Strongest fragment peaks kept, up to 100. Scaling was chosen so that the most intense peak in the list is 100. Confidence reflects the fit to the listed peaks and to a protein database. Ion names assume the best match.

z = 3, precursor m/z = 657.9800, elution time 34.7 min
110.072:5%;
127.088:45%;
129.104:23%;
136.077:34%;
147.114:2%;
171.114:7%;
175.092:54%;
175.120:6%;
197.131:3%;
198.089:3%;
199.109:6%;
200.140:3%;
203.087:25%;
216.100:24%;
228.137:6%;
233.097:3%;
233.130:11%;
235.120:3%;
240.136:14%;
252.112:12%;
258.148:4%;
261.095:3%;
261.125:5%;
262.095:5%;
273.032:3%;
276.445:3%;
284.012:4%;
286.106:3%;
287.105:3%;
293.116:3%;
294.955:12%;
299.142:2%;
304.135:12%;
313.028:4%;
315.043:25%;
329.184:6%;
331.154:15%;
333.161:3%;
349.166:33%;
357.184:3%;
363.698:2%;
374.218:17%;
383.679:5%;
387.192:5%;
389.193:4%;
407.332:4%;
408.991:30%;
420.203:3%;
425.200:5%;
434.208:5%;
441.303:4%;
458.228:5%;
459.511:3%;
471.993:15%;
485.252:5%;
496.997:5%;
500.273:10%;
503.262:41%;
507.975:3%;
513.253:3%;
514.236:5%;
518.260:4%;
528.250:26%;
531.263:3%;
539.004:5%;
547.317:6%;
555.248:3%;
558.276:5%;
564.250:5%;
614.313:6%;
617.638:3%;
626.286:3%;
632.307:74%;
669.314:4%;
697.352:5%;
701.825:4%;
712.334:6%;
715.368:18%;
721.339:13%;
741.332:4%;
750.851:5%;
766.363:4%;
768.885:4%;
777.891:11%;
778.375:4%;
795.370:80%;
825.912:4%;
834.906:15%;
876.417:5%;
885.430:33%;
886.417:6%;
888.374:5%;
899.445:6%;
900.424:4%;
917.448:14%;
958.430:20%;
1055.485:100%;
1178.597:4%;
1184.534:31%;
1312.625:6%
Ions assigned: y8 = 1055.485, y6 = 795.370, y5 = 632.307, a2 = 175.092, y4 = 503.262, imm. Y = 136.077, y14++ = 885.430, y9 = 1184.534, y8++ = 528.250, b2 = 203.087, int TN = 216.100, y7 = 958.430, y3 = 374.218, y13++ = 834.906, int EK-H2O = 240.136, b8 = 917.448, y11++ = 721.339, b3 = 304.135, y12++ = 777.891, int PY-CO = 233.130, int LEKQ[Deamidated] = 500.273, y1 = 175.120, y10 = 1312.625, y11-H2O++ = 712.334, b8-H2O = 899.445, int NL = 228.137, int TNL = 329.184, int PY = 261.125, int EKQ[Deamidated] = 387.192, y4-H2O = 485.252, y14-H2O++ = 876.417, int TNLE = 458.228, b5-NH3 = 514.236, b8-NH3 = 900.424, y12-H2O++ = 768.885, int EK = 258.148, int TN-H2O = 198.089, b5-H2O = 513.253, b5 = 531.263, int YE = 293.116, int MT = 233.097, int NL-CO = 200.140
Putative peptide: AMTNLEKQ[Deamidated]PYYEEQAR
Confidence in the match: 99%
Molecular formula: C85H130N22O30S; Calculated monoisotopic mass: 1970.9044 Da; Precursor error: +7.0 ppm; Explained intensity: 64%; Cleavages seen: 13 of 15; Neutral mass: 1970.918 Da; Order taken from the database: A1-M2, Q14-A15

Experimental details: This sample is of Homo sapiens origin. Proteins were proteolysed with trypsin. These are HCD spectra.